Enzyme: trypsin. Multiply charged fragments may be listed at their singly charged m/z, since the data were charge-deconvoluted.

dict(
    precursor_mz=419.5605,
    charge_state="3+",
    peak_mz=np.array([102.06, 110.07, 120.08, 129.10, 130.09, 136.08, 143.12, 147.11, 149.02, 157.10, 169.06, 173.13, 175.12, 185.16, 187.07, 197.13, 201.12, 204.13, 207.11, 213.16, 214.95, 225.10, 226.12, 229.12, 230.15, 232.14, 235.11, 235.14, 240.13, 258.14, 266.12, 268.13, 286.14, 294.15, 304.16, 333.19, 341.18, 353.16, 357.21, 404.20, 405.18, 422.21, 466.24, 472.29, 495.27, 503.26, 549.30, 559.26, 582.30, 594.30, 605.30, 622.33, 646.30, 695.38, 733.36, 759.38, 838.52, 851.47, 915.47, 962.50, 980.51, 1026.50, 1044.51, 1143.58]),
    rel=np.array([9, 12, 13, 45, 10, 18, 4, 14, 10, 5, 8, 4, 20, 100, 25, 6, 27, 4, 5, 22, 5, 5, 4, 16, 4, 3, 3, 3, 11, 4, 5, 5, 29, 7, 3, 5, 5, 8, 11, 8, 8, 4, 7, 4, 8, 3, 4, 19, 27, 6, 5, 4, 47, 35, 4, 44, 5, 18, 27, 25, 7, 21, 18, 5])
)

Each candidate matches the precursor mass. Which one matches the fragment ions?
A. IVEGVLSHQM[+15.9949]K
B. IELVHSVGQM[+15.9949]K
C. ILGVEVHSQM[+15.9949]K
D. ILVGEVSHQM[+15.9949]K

(A)
Matches (b and y ions) = 10 for A, 4 for B, 5 for C and 6 for D.

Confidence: high
Peak annotations:
102.06 → imm(E)
110.07 → imm(H)
129.10 → y1-H2O
130.09 → y1-NH3
147.11 → y1
157.10 → internal-GV
169.06 → internal-EG-H2O
173.13 → internal-LS-CO
185.16 → a2
187.07 → internal-EG
201.12 → internal-LS
213.16 → b2
225.10 → internal-SH
229.12 → internal-VE
230.15 → y2-CH4SO
266.12 → internal-HQ
268.13 → internal-VEG-H2O
286.14 → internal-VEG
294.15 → y2
353.16 → internal-SHQ
404.20 → y3-H2O
405.18 → y3-NH3
422.21 → y3
466.24 → internal-LSHQ
495.27 → y4-CH4SO
559.26 → y4
582.30 → y5-CH4SO
646.30 → y5
695.38 → y6-CH4SO
759.38 → y6
851.47 → y8-CH4SO
915.47 → y8
980.51 → y9-CH4SO
1026.50 → y9-H2O
1044.51 → y9
1143.58 → y10